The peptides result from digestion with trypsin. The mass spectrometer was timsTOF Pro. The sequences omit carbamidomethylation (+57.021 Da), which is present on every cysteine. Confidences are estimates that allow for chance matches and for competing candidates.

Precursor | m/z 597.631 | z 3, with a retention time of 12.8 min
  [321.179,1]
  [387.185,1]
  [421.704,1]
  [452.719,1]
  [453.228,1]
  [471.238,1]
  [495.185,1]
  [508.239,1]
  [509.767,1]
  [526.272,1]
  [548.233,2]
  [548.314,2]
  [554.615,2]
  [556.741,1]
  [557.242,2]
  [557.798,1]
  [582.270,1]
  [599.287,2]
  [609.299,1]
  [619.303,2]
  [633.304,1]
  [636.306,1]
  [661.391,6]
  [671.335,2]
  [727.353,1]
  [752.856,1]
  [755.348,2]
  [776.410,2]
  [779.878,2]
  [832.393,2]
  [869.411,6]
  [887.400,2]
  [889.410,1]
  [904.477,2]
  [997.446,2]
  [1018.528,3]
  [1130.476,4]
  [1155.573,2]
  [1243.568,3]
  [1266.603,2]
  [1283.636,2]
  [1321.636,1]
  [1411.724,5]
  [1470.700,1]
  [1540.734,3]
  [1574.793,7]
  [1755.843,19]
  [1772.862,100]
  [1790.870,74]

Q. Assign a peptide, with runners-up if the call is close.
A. ESYKQHNQDLINSSK
Confidence in the match: near certain

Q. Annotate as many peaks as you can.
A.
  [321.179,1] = y3
  [387.185,1] = b6^2
  [421.704,1] = ?
  [452.719,1] = ?
  [453.228,1] = ?
  [471.238,1] = ?
  [495.185,1] = ?
  [508.239,1] = b4
  [509.767,1] = y9^2
  [526.272,1] = ?
  [548.233,2] = ?
  [548.314,2] = y5
  [554.615,2] = y14^3
  [556.741,1] = b9-18^2
  [557.242,2] = b9-17^2
  [557.798,1] = ?
  [582.270,1] = ?
  [599.287,2] = ?
  [609.299,1] = ?
  [619.303,2] = ?
  [633.304,1] = y11-18^2
  [636.306,1] = b5
  [661.391,6] = y6
  [671.335,2] = ?
  [727.353,1] = b12-17^2
  [752.856,1] = ?
  [755.348,2] = b6-18
  [776.410,2] = y7
  [779.878,2] = ?
  [832.393,2] = ?
  [869.411,6] = ?
  [887.400,2] = b7
  [889.410,1] = ?
  [904.477,2] = y8
  [997.446,2] = b8-18
  [1018.528,3] = y9
  [1130.476,4] = b9
  [1155.573,2] = y10
  [1243.568,3] = b10
  [1266.603,2] = y11-17
  [1283.636,2] = y11
  [1321.636,1] = ?
  [1411.724,5] = y12
  [1470.700,1] = b12
  [1540.734,3] = ?
  [1574.793,7] = y13
  [1755.843,19] = ?
  [1772.862,100] = ?
  [1790.870,74] = p